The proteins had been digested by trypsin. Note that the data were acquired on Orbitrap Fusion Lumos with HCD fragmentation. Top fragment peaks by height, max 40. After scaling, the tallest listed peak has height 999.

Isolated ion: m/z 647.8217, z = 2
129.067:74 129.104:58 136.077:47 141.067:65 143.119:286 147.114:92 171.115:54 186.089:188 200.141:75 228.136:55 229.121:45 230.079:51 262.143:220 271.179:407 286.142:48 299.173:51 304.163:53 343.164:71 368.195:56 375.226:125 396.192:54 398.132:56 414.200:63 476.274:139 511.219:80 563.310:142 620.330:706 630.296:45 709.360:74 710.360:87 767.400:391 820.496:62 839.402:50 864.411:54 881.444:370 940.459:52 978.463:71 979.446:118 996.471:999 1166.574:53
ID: AGGIDNFGSTLDK [0.99]
Elemental formula: C55H87N15O21; Theoretical neutral mass: 1293.6201 Da; Mass error: +6.8 ppm; Backbone bonds with an ion: 11 of 12; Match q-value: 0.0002; Precursor neutral mass: 1293.629 Da; Order not shown by the fragments: A1-G2
Assigned peaks:
129.067 74 b2
129.104 58 y1-18
136.077 47 none
141.067 65 none
143.119 286 int. GI-28
147.114 92 y1
171.115 54 int. GI
186.089 188 b3
200.141 75 none
228.136 55 int. GGI
229.121 45 int. ID
230.079 51 int. DN
262.143 220 y2
271.179 407 a4
286.142 48 int. GID
299.173 51 b4
304.163 53 none
343.164 71 int. IDN
368.195 56 none
375.226 125 y3
396.192 54 b5-18
398.132 56 none
414.200 63 b5
476.274 139 y4
511.219 80 b6-17
563.310 142 y5
620.330 706 y6
630.296 45 none
709.360 74 none
710.360 87 none
767.400 391 y7
820.496 62 none
839.402 50 none
864.411 54 y8-17
881.444 370 y8
940.459 52 none
978.463 71 y9-18
979.446 118 y9-17
996.471 999 y9
1166.574 53 y11